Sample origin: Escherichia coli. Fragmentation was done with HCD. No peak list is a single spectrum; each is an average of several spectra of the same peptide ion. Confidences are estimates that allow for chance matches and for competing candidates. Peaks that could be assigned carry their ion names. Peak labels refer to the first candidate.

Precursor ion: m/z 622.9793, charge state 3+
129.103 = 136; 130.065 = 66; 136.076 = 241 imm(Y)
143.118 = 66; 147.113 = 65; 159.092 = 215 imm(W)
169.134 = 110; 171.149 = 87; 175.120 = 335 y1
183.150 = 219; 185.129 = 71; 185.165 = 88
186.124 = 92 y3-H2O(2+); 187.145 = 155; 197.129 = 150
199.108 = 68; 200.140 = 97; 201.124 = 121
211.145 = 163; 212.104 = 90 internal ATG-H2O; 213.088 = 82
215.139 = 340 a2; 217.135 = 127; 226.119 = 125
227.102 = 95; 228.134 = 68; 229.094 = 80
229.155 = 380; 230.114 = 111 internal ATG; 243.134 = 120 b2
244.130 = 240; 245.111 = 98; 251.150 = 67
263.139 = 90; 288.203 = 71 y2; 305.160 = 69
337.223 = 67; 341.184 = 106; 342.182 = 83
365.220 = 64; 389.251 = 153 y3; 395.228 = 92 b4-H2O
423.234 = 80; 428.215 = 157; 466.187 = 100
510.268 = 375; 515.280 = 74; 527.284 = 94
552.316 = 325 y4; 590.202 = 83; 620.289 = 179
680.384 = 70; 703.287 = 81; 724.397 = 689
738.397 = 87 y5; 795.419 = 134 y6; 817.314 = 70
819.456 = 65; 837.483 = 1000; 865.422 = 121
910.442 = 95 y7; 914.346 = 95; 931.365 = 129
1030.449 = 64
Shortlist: {"ELLGLATGSDN[+0.9840]GWYTLR": "near certain"}
Modifications: deamidation on N11; Calculated monoisotopic mass: 1865.9159 Da; Share of listed intensity explained: 26%; Backbone bonds with an ion: 8 of 16; Species: Escherichia coli